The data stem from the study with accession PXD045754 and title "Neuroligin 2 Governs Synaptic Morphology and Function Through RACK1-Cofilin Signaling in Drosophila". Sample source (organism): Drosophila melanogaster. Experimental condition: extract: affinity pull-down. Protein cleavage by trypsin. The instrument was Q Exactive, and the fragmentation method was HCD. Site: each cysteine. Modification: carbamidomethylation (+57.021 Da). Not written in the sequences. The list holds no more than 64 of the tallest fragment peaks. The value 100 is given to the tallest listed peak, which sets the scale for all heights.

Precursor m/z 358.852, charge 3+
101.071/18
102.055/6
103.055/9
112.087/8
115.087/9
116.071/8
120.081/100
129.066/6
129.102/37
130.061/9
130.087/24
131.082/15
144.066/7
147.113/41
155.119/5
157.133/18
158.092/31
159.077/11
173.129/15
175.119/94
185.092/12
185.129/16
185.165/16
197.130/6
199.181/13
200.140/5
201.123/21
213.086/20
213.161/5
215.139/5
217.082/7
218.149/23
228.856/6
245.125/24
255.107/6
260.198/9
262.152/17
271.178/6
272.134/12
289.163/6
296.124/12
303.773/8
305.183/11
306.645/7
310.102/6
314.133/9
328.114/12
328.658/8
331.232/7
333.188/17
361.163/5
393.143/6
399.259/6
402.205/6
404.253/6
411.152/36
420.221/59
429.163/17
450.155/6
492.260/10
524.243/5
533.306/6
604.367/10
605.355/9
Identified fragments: 175.119: y1, 262.152: y2, 333.188: y3, 420.221: y4, 533.306: y5, 213.086: b2, 328.114: b3, 429.163: b4, 158.092: y1-17, 245.125: y2-17, 402.205: y4-18, 310.102: b3-18, 411.152: b4-18, 524.243: b5-18, 185.092: a2, 296.124: int. PDT-18, 314.133: int. PDT, 112.087: immonium R-17
Ranked matches:
#1 DPDTIISASR, probability 99%
Theoretical neutral mass: 1073.5353 Da; Share of listed intensity explained: 40%; Bonds covered: 8 of 9; From protein: Small ribosomal subunit protein RACK1 (Rack1, O18640); Species: Drosophila melanogaster; Measured neutral mass: 1073.534 Da